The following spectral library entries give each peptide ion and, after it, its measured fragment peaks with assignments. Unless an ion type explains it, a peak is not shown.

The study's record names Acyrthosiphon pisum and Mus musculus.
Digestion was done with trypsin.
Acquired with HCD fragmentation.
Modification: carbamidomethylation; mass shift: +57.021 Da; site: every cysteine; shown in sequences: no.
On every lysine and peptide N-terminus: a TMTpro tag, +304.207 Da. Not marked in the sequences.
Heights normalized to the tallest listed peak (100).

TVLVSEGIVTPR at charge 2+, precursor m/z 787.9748
175.119=27 "y1"
255.145=47 "y2-NH3"
272.172=38 "y2"
305.214=25 "cleaved tag"
356.193=16 "y3-NH3"
373.220=15 "y3"
406.262=59 "b1"
505.331=48 "b2"
618.415=70 "b3"
642.393=100 "y6"
717.483=66 "b4"
771.437=14 "y7"
778.970=30 "parent-H2O++"
804.515=19 "b5"
858.468=51 "y8"
933.557=19 "b6"
957.536=50 "y9"
990.579=77 "b7"
1070.621=63 "y10"
1103.663=34 "b8"
1169.690=64 "y11"
1202.731=14 "b9"
Confidence: 0.99

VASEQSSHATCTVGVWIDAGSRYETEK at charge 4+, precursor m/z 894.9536
110.071=100 "imm(H)"
136.076=14 "imm(Y)"
305.215=13 "cleaved tag"
404.283=20 "b1"
451.320=24 "y1"
556.787=27 "b8-H2O++"
565.792=47 "b8++"
601.311=41 "b9++"
642.830=15 "b10-H2O++"
651.835=29 "b10++"
672.858=62 "y9++"
691.395=28 "b4"
773.369=24 "b12-H2O++"
786.915=12 "y11++"
819.454=18 "b5"
822.902=13 "b13-H2O++"
860.419=27 "b14++"
890.451=12 "parent-H2O++++"
890.701=26 "parent-NH3++++"
890.951=25 "parent-NH3++++ isotope"
906.487=19 "b6"
909.953=16 "b15++"
957.999=50 "y14++"
975.510=27 "b7-H2O"
993.519=51 "b7"
1007.533=23 "y15++"
1058.057=20 "y16++"
1138.072=26 "y17++"
1188.597=44 "y18++"
1215.583=23 "b21-H2O++"
1224.115=33 "y19++"
Confidence: 0.99